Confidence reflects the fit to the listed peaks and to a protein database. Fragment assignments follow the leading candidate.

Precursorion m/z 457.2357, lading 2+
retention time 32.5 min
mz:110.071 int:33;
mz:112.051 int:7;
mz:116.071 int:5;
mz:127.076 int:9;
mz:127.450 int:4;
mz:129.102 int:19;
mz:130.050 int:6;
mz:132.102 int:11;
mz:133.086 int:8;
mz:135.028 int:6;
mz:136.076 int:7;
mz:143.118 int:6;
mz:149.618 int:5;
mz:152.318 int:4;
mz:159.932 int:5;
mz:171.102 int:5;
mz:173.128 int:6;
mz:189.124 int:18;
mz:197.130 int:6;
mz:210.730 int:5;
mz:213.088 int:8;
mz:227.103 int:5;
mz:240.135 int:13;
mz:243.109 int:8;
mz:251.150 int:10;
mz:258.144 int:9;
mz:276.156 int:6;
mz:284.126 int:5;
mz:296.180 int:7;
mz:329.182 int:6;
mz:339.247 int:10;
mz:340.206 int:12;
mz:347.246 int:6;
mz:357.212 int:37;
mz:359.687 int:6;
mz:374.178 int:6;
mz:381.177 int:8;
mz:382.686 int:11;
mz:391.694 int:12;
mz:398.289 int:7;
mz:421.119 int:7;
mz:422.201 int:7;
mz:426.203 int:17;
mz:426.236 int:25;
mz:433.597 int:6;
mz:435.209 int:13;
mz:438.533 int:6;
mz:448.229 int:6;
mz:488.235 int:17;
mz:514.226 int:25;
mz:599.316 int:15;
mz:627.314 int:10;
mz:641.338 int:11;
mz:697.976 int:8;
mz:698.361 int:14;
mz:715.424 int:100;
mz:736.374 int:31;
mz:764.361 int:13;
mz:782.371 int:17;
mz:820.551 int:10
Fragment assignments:
m/z 132.10: y(1)
m/z 189.12: y(2)
m/z 276.16: y(3)
m/z 488.24: y(5)
m/z 258.14: b(2)
m/z 426.24: b(4)
m/z 782.37: b(8)
m/z 391.69: b(8)²⁺
m/z 240.14: b(2)-H2O
m/z 764.36: b(8)-H2O
m/z 382.69: b(8)-H2O²⁺
m/z 448.23: precursor-H2O²⁺
m/z 284.13: int. APD
m/z 381.18: int. PAPD
First choice: KEPAPDSGL (prob. 99%)
Modified residues: none
Calculated monoisotopic mass: 912.4553 Da
Error: +1.7 ppm
Share of listed intensity explained: 24%
Protein match: Isochorismatase domain-containing protein 2 (ISOC2, Q96AB3)
Position in protein: 185-193
Species: Homo sapiens
Measured neutral mass: 912.457 Da

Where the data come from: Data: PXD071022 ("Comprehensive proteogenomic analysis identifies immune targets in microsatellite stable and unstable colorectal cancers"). organism=Homo sapiens. Sample conditions: material: primary tumor tissue (colon); clinical group: colorectal adenocarcinoma; extract: HLA class I peptides (W6/32 immunoprecipitation). The workflow contained no protease digestion step. Which instrument? Orbitrap Ascend.